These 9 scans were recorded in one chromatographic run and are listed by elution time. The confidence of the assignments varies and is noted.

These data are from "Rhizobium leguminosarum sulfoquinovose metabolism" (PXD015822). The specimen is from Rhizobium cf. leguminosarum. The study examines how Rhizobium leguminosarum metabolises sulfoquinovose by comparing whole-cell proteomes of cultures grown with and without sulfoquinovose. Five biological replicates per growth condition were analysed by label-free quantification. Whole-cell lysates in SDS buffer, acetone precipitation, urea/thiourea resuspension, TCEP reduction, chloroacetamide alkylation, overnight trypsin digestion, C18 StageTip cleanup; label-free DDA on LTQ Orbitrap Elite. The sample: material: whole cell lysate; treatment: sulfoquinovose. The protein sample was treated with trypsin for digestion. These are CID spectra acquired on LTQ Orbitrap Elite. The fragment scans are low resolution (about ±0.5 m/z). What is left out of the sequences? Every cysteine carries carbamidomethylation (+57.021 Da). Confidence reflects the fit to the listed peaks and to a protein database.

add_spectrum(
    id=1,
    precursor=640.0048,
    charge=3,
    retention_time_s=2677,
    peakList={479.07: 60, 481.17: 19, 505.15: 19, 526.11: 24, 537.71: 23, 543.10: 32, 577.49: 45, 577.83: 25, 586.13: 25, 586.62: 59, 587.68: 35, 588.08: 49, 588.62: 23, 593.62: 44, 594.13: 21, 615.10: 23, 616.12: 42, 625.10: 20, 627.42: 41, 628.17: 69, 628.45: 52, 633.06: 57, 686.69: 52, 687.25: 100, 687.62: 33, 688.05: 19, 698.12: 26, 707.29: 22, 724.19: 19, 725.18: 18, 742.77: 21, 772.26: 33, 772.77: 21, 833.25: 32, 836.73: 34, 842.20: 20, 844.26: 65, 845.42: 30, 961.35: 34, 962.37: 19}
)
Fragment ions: y5 505.15, y6 633.06, y8 833.25, y9 961.35, y9^2 481.17, y10^2 537.71, b8 844.26, b9^2 479.07, b10^2 543.10, b11^2 593.62, b13^2 707.29, b14^2 742.77, y6-H2O 615.10, b8 iso1 845.42, y9 iso1 962.37
Interpretation: RPIYAGN[Deamidated]AIQTVQATDAK [leaning, 65%]; alternatively something else [doubtful, 35%]

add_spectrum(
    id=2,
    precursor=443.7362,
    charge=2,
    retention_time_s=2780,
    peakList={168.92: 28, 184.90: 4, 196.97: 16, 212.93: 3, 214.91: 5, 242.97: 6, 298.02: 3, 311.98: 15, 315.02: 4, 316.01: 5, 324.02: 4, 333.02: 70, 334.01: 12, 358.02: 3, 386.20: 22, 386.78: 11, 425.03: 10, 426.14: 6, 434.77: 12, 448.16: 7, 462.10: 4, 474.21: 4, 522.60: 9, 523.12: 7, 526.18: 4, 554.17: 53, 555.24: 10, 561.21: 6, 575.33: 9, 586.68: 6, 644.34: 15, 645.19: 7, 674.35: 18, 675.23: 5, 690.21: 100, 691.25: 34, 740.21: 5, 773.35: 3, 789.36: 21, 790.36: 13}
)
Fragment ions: y2 333.02, y3 462.10, y4 575.33, y5 690.21, y6 789.36, b2 196.97, b3 311.98, b4 425.03, b5 554.17, b6 740.21, y2-H2O 315.02, y2-NH3 316.01, y6-H2O^2 386.20, a2 168.92, a5 526.18, prec-H2O^2 434.77, b5 iso1 555.24, y5 iso1 691.25, y6 iso1 790.36
Interpretation: PVDLEWK [confident, 99%]

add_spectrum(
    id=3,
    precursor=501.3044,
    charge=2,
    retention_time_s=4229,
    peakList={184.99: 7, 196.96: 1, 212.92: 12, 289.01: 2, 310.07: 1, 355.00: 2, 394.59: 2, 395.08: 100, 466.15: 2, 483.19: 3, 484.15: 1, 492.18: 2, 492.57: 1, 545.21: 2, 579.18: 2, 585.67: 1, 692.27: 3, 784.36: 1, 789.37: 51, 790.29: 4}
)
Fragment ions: y6 692.27, y7 789.37, y7^2 395.08, b2 212.92, b3 310.07, a2 184.99, prec-H2O^2 492.18, y7 iso1 790.29
Interpretation: IVPLFIN[Deamidated]GK [tentative, 60%]; alternatively something else [tentative, 40%]

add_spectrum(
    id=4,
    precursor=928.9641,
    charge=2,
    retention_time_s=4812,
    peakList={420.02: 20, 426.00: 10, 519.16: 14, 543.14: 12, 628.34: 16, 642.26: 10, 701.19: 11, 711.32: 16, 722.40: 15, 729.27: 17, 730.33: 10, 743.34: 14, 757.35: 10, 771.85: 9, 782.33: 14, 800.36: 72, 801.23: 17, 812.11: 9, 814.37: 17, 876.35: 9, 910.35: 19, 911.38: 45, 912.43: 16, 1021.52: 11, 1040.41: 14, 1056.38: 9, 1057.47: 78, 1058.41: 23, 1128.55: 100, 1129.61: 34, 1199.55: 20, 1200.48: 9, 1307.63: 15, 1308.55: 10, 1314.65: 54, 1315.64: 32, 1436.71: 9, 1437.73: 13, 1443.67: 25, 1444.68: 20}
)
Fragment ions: y4 420.02, y5 519.16, y10 1057.47, y11 1128.55, y12 1199.55, y13 1314.65, y14 1443.67, y14^2 722.40, y15^2 771.85, b5 543.14, b7 729.27, b14 1437.73, b7-H2O 711.32, b8-H2O 782.33, b9-H2O 910.35, b9-NH3 911.38, b10-NH3 1040.41, a7 701.19, y8 or b8 800.36, b7 iso1 730.33, y10 iso1 1058.41, y11 iso1 1129.61, y12 iso1 1200.48, y13 iso1 1315.64, y14 iso1 1444.68
Interpretation: AGWVEN[Deamidated]AAQEPALVAAMK [tentative, 60%]; alternatively AGWVENAAQ[Deamidated]EPALVAAMK [doubtful, 35%]
Positional isomers that this scan does not fully resolve.

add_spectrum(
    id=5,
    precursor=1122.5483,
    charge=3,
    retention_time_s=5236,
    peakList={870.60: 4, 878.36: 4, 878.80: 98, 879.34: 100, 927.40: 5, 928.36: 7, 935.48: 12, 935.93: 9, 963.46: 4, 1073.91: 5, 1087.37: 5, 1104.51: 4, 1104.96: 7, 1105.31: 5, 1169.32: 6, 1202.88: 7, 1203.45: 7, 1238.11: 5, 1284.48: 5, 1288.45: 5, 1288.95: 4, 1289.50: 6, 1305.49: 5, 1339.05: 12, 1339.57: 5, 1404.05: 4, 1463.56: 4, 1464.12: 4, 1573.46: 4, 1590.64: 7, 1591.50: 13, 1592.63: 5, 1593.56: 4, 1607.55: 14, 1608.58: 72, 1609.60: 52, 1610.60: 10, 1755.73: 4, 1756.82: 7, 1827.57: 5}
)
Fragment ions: y9 963.46, y16 1756.82, y16^2 879.34, y17^2 935.48, b13-H2O 1591.50
Interpretation: YFETFTTAEQN[Deamidated]YLPPDNIQETPHVIVAAR [doubtful, 25%]; alternatively YFETFTTAEQNYLPPDNIQETPHVIVAAR via the M+1 peak [doubtful, 25%]; alternatively YFETFTTAEQ[Deamidated]NYLPPDNIQETPHVIVAAR [doubtful, 20%]; alternatively YFETFTTAEQNYLPPDN[Deamidated]IQETPHVIVAAR [doubtful, 5%]; alternatively something else [doubtful, 25%]

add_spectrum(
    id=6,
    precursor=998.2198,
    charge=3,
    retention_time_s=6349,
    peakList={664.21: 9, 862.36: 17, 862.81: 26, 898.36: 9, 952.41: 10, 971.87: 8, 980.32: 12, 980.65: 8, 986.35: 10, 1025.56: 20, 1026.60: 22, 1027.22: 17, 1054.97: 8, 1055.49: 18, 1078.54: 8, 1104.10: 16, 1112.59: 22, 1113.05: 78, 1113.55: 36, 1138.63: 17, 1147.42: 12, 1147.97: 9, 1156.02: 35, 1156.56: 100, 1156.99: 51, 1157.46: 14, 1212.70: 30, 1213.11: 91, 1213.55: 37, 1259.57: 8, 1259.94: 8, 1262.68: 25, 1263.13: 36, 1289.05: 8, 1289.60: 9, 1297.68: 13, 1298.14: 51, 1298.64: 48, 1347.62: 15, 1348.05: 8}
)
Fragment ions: y11 1156.56, y12 1213.55, y21^2 1026.60, y22^2 1055.49, y23^2 1113.05, y24^2 1156.02, y25^2 1213.11, y26^2 1262.68, y27^2 1298.14, y28^2 1347.62, y11-H2O 1138.63
Interpretation: ANLVAVISN[Deamidated]GTAVLGLGNIGPLASKPVMEGK via the M+1 peak [tentative, 50%]; alternatively ANLVAVISNGTAVLGLGN[Deamidated]IGPLASKPVMEGK via the M+1 peak [doubtful, 35%]; alternatively something else [doubtful, 15%]

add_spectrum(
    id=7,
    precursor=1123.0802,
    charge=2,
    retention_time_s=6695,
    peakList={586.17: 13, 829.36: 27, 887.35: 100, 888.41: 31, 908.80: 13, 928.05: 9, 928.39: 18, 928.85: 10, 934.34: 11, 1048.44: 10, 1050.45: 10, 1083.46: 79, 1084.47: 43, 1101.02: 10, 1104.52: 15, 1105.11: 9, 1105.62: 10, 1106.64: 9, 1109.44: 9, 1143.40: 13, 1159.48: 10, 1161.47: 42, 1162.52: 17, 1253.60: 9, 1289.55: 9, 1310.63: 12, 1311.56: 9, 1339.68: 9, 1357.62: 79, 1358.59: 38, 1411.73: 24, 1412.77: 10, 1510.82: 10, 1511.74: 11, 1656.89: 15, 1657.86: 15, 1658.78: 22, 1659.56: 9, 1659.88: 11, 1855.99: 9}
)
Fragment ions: y6 586.17, y9 887.35, y11 1083.46, y13 1253.60, y14 1310.63, y15 1411.73, y16 1510.82, b9 934.34, b11 1048.44, b12 1161.47, b14 1357.62, b16 1511.74, b17 1658.78, b12-H2O 1143.40, b14-H2O 1339.68, y9 iso1 888.41, y11 iso1 1084.47, b12 iso1 1162.52, y14 iso1 1311.56, b14 iso1 1358.59, y15 iso1 1412.77
Interpretation: DGFDVTVVTGGLPVPGFPGEGVK via the M+1 peak [fairly confident, 90%]

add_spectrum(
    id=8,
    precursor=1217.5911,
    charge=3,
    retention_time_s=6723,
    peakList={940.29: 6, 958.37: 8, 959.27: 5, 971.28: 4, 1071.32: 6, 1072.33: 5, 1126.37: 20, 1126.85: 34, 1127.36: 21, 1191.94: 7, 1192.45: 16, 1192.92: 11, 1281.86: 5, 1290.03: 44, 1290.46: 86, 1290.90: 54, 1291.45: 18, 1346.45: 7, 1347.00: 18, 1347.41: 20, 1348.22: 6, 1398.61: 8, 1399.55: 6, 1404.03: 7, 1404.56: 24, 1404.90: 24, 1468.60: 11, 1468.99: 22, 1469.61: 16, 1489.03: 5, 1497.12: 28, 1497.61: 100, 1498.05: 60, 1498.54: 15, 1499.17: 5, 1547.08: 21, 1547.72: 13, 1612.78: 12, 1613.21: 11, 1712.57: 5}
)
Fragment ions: y12 1346.45, y17^2 971.28, y20^2 1126.85, y21^2 1192.45, y23^2 1290.46, y24^2 1347.41, y25^2 1404.56, y26^2 1468.99, y27^2 1497.61, y28^2 1547.08, y29^2 1612.78, b9 958.37, b13 1398.61, b9 iso1 959.27, b13 iso1 1399.55
Interpretation: LIAEMVGEDLPVMPVDHPLTFFGPYN[Deamidated]EFEGTGK [fairly confident, 85%]; alternatively LIAEMVGEDLPVMPVDHPLTFFGPYNEFEGTGK via the M+1 peak [doubtful, 5%]
The 1 Da shift has two readings: isotope or deamidation.

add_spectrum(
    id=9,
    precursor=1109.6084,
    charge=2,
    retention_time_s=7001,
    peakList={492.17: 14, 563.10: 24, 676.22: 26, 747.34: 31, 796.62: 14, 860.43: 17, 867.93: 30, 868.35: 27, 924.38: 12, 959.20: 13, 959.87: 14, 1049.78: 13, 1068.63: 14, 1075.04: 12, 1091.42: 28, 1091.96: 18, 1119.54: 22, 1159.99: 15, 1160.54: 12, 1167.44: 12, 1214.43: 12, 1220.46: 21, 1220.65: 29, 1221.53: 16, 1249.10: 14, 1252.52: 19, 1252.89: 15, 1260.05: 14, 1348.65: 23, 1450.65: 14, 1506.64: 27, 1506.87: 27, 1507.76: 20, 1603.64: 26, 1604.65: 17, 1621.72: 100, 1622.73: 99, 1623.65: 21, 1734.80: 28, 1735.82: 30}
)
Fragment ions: y4 492.17, y5 563.10, y6 676.22, y7 747.34, y8 860.43, y11 1119.54, y12 1220.65, y13 1348.65, y15 1506.87, y16 1621.72, y17 1734.80, y17^2 867.93, y18^2 924.38, y19^2 959.87, y16-H2O 1603.64, y12 iso1 1221.53, y15 iso1 1507.76, y16-H2O iso1 1604.65, y16 iso1 1622.73, y17 iso1 1735.82
Interpretation: EGLALIN[Deamidated]GTQTSTALALAGLFR [fairly confident, 90%]